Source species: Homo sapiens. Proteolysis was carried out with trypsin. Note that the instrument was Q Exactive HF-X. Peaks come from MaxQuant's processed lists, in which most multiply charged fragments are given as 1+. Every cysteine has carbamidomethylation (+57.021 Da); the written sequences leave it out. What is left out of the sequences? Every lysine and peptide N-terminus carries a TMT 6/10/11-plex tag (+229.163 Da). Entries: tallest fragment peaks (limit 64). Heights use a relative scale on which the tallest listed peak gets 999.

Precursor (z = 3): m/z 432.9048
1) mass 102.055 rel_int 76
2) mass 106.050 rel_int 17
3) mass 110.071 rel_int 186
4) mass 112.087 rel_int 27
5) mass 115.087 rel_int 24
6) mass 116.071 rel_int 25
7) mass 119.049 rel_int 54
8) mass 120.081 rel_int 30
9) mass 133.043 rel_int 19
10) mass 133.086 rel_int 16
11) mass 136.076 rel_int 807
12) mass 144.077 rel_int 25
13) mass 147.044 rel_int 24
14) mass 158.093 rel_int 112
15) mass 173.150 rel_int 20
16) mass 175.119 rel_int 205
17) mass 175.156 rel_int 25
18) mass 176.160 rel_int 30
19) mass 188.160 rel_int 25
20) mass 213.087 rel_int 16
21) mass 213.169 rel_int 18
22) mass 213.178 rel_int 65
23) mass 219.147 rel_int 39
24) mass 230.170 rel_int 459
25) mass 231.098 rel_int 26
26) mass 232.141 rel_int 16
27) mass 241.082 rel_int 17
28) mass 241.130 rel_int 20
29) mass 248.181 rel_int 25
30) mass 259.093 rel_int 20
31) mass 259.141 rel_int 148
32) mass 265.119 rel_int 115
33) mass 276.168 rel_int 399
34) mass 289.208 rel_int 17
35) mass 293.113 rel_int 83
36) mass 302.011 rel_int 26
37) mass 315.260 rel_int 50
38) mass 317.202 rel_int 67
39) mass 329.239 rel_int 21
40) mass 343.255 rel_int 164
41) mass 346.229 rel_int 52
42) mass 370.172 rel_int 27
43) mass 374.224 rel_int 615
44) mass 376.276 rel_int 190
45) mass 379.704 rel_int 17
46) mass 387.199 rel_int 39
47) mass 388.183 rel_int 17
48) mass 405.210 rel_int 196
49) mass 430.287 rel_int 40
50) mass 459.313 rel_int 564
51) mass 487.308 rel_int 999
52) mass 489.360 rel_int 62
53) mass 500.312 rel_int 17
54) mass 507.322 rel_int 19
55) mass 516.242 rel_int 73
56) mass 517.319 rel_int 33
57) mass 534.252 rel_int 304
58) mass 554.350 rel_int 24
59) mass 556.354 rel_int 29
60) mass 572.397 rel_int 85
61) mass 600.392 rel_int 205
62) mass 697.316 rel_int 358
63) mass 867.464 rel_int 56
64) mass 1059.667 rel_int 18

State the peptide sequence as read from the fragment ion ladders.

With a charge of 3+, the precursor at m/z 432.9048 amounts to 1295.693 Da as a neutral molecule.

The y ladder begins at 19.018 (water plus a proton) and is read from the C-terminus:
y1 175.119: +156.101 = R
y2 276.168: +101.049 = T
y3 405.210: +129.042 = E
y4 534.252: +129.042 = E
y5 697.316: +163.064 = Y
From the last y ion up to MH+: 599.38 = a stretch that the mass alone does not identify

b series, reading in from the N-terminus, initial value a proton (1.007):
b1 317.202: +316.195 = S with the terminal +229.16
b2 374.224: +57.022 = G
b3 487.308: +113.084 = L/I
b4 600.392: +113.084 = L/I

With a calculated mass of 1295.692 Da, SGLIYEETR is the matched peptide. The ladders do not distinguish L from I.

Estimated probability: 99%
Peak identities: 487.308 -> b3; 136.076 -> immonium Y; 374.224 -> b2; 459.313 -> a3; 230.170 -> cleaved tag; 276.168 -> y2; 697.316 -> y5; 534.252 -> y4; 175.119 -> y1; 600.392 -> b4; 405.210 -> y3; 259.141 -> y2-NH3; 265.119 -> internal-YE-CO; 158.093 -> y1-NH3; 572.397 -> a4; 293.113 -> internal-YE; 102.055 -> immonium E; 516.242 -> y4-H2O; 317.202 -> b1; 346.229 -> a2; 387.199 -> y3-H2O; 112.087 -> immonium R-NH3; 231.098 -> internal-ET; 259.093 -> internal-EE; 289.208 -> a1; 388.183 -> y3-NH3; 241.082 -> internal-EE-H2O; 213.087 -> internal-ET-H2O